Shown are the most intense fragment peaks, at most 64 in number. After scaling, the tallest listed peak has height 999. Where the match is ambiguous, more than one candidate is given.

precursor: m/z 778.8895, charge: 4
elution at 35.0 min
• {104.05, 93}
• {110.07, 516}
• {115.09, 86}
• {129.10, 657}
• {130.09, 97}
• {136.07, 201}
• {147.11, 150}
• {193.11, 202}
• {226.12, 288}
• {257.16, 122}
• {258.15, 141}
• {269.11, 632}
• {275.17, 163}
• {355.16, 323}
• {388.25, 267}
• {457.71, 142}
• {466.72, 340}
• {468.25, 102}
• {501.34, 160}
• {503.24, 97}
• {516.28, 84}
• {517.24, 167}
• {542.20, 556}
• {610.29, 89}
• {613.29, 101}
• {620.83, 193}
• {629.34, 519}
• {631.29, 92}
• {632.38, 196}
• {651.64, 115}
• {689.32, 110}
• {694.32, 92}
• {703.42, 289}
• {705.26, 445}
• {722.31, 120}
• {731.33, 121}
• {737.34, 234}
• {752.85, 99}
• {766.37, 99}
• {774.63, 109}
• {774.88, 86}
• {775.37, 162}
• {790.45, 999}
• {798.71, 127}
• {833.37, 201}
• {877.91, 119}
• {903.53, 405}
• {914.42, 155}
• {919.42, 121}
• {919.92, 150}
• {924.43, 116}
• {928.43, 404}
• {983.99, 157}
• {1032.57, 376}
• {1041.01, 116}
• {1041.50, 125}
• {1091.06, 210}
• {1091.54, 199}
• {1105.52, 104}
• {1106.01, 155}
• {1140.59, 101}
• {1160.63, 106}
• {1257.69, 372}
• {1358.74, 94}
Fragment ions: y(1)+ +K (147.11), y(2)+ +Q (275.17), y(3)+ +L (388.25), y(4)+ +I (501.34), y(5)+ +M (632.38), y(6)+ +A (703.42), y(7)+ +S (790.45), y(8)+ +I (903.53), y(9)+ +E (1032.57), y(10)+ +Q (1160.63), y(11)+ +P (1257.69), y(11)++ (629.34), y(12)+ +T (1358.74), y(17)++ (983.99), y(19)++ +TI (1091.06), y(20)++ +V (1140.59), b(2)+ +HM (269.11), b(5)+ +GTD (542.20), b(6)+ +Y (705.26), b(7)+ +K (833.37), b(8)++ +V (466.72), b(9)++ +T (517.24), b(11)++ +ID (631.29), b(13)++ +DK (752.85), b(15)++ +SY (877.91), b(16)++ +T (928.43), b(17)+++ +P (651.64), b(18)+++ +Q (694.32), b(19)++ +E (1105.52), b(19)+++ (737.34), y(1)-H2O+ (129.10), y(1)-NH3+ (130.09), y(2)-H2O+ (257.16), y(2)-NH3+ (258.15), y(11)-NH3++ (620.83), b(8)-H2O+ (914.42), b(8)-H2O++ (457.71), b(16)-H2O++ (919.42), b(16)-NH3++ (919.92), precursor-NH3++++ (774.63), PQ internal (226.12), PQE internal (355.16), PQEI internal (468.25), M immonium (104.05), H immonium (110.07), Y immonium (136.07), precursor-NH3++++ 13C (774.88)
Best candidate: HMGTDYKVTIDDKSYTPQEISAMILQK (0.99)
Elemental formula: C136H218N34O45S2
Calculated monoisotopic mass: 3111.5257 Da
Precursor error: +1.0 ppm
Bonds covered: 21 of 26
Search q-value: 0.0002
Stretches of unproven order: H1-M2, G3-D5, D12-K13, S14-Y15

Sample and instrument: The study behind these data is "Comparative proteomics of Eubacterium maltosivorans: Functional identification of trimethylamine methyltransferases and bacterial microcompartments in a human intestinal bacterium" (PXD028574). The analysed material came from Eubacterium maltosivorans. The digesting enzyme was trypsin. The spectra come from Orbitrap Exploris 480, and fragmentation was by HCD.